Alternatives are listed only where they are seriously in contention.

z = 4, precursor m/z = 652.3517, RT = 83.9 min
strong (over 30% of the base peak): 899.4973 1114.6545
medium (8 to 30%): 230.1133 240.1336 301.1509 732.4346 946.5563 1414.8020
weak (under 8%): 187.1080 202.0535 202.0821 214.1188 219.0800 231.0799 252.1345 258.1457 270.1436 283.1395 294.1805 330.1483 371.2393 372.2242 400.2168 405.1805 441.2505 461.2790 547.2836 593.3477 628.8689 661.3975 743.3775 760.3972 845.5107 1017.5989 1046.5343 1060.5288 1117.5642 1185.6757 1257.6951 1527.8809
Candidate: VSNVFNVM(ox)TALSAAAPATLASLASKR
Probability: 0.90
Other contenders: none found
PTMs: oxidation on M8 | Elemental formula: C113H192N32O36S | Precursor error: -4.6 ppm | Share of listed intensity explained: 73% | Backbone bonds with an ion: 16 of 25 | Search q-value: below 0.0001 | Protein: DUF676 domain-containing protein (SMACR_07853, A0A8S8ZFI6) | Neutral mass: 2605.378 Da
Peak identities: b2 at 187.1080 | SN internal at 202.0821 | NV internal at 214.1188 | SAA internal at 230.1133 | AAP internal at 240.1336 | PAT-H2O internal at 252.1345 | PAT internal at 270.1436 | b3-H2O at 283.1395 | b3 at 301.1509 | y11³⁺ at 372.2242 | b4 at 400.2168 | y4 at 461.2790 | b5 at 547.2836 | y12²⁺ at 593.3477 | y13²⁺ at 628.8689 | y6 at 661.3975 | y7 at 732.4346 | b7-NH3 at 743.3775 | b7 at 760.3972 | y8 at 845.5107 | y9 at 946.5563 | y10 at 1017.5989 | y11 at 1114.6545 | y12 at 1185.6757 | y15 at 1414.8020 | y16 at 1527.8809

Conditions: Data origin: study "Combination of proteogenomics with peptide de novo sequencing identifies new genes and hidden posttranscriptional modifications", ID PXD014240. organism=Sordaria macrospora. Proteins were proteolysed with trypsin.